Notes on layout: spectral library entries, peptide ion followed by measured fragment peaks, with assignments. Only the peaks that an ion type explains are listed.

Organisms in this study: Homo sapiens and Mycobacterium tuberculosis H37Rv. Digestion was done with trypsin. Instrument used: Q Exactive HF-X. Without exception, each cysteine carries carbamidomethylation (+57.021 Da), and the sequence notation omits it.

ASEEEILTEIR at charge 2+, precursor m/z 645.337
102.0550 37 immonium E
131.0820 18 a2
141.0660 16 b2-H2O
159.0770 24 b2
175.1190 42 y1
270.1090 25 b3-H2O
288.1190 11 b3
288.2030 29 y2
346.1240 11 internal-SEE
417.1630 12 b4
417.2450 12 y3
518.2940 43 y4
631.3760 100 y5
744.4610 69 y6
873.5030 62 y7
1002.5510 52 y8
1131.5909 15 y9
Estimated confidence: 90%

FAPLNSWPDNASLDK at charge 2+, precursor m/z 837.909
120.0810 26 immonium F
129.1020 31 y1-H2O
130.0860 6 y1-NH3
147.1120 16 y1
159.0910 9 immonium W
173.1280 11 internal-SL-CO
183.1130 7 internal-SL-H2O
183.1490 31 internal-PL-CO
191.1170 8 a2
201.1230 6 internal-SL
211.1440 26 internal-PL
219.1120 6 b2
325.1860 19 internal-PLN
375.2230 6 y3
412.2180 13 internal-PLNS
462.2540 5 y4
598.2940 8 internal-PLNSW
647.3390 6 y6
719.8510 5 y13-H2O++
720.3430 10 y13-NH3++
728.8570 21 y13++
762.3610 6 y7
841.3990 6 y8-H2O
859.4140 100 y8
1045.4900 18 y9
1132.5229 15 y10
1246.5710 25 y11
Estimated confidence: 99%

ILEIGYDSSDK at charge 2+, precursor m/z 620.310
102.0550 19 immonium E
129.1020 93 y1-H2O
130.0860 37 y1-NH3
136.0760 65 immonium Y
147.1130 42 y1
199.1800 100 a2
215.1390 18 internal-LE-CO
227.1750 74 b2
243.1330 18 internal-LE
349.1720 11 y3
356.2180 22 b3
436.2030 22 y4
551.2310 14 y5
714.2910 16 y6
771.3130 70 y7
884.3990 38 y8
995.4270 19 y9-H2O
1013.4400 37 y9
1126.5240 18 y10
Estimated confidence: 99%